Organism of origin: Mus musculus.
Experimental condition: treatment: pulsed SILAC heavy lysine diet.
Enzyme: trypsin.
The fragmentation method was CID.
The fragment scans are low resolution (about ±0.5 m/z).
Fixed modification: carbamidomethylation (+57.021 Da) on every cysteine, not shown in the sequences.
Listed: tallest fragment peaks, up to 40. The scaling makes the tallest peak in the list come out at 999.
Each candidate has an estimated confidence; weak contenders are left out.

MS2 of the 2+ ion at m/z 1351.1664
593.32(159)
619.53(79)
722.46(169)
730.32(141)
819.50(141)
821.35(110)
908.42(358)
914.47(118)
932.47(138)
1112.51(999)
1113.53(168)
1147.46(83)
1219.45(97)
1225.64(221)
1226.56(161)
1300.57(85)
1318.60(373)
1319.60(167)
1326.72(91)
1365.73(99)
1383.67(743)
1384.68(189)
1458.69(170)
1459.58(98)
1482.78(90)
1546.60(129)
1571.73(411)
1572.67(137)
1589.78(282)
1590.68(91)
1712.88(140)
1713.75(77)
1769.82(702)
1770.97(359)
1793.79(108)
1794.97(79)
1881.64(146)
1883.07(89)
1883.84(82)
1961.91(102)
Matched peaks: 593.32 y6, 619.53 b6, 722.46 y7, 730.32 b7-H2O, 819.50 b8, 821.35 y8, 908.42 y9, 914.47 b9-H2O, 932.47 b9, 1112.51 y11, 1113.53 y11 iso1, 1219.45 b12, 1225.64 y12, 1226.56 y12 iso1, 1300.57 b13-H2O, 1318.60 b13, 1319.60 b13 iso1, 1326.72 y13, 1365.73 y14-H2O, 1383.67 y14, 1384.68 y14 iso1, 1458.69 b15-H2O, 1459.58 b15-H2O iso1, 1482.78 y15, 1571.73 b16-H2O, 1572.67 b16-H2O iso1, 1589.78 b16, 1590.68 b16 iso1, 1712.88 y17, 1713.75 y17 iso1, 1769.82 y18, 1770.97 y18 iso1, 1793.79 b18, 1794.97 b18 iso1, 1883.07 y19, 1961.91 b20-H2O
Best match: SADFVVEAIGDDVGTLGFSVEGPSQAK[Label:13C(6)] (very strong, 99%)
PTMs: a heavy SILAC label on K27 | Elemental formula: C112[13C]6H183N29O43 | Calculated mass: 2700.3226 Da | Explained intensity: 95% | Bond coverage: 13 of 26 | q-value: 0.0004 | Protein match: Filamin-A (Flna, Q8BTM8) | Precursor neutral mass: 2700.318 Da | Residues the ladder does not order: S1-V6, E7-A8, G17-F18, G22-K27